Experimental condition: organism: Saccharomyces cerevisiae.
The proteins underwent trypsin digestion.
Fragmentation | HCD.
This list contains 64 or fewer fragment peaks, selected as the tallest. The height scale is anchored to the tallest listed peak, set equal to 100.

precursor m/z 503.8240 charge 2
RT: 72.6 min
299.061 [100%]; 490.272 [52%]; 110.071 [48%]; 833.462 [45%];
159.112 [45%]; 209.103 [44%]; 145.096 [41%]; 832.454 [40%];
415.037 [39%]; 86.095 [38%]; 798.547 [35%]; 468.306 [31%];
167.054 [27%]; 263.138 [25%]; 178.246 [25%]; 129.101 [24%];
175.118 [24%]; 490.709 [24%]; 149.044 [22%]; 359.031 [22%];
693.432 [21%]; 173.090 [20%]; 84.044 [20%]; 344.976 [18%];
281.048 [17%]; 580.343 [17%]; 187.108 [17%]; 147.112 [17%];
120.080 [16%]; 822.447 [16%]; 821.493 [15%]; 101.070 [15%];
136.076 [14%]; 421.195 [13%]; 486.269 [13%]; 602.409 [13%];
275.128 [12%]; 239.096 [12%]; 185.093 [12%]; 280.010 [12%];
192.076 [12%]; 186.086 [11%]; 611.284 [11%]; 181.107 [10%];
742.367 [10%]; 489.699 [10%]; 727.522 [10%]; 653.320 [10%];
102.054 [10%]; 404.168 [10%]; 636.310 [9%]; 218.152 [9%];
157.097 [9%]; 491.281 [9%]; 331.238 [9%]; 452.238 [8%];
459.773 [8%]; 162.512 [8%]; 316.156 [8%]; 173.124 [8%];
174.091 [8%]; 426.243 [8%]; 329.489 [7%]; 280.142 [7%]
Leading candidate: AHAGLIILAK, 0.98
PTMs: none | Calculated monoisotopic mass: 1005.6335 Da | Precursor error: -0.1 ppm | Share of listed intensity explained: 22% | Cleavages seen: 6 of 9 | Neutral mass: 1005.633 Da | Residues the ladder does not order: G4-I7
Peak labels:
86.095	immonium L/I
110.071	immonium H
129.101	y1-H2O
147.112	y1
181.107	a2
209.103	b2
218.152	y2
280.142	b3
331.238	y3
468.306	y9++
727.522	y7
798.547	y8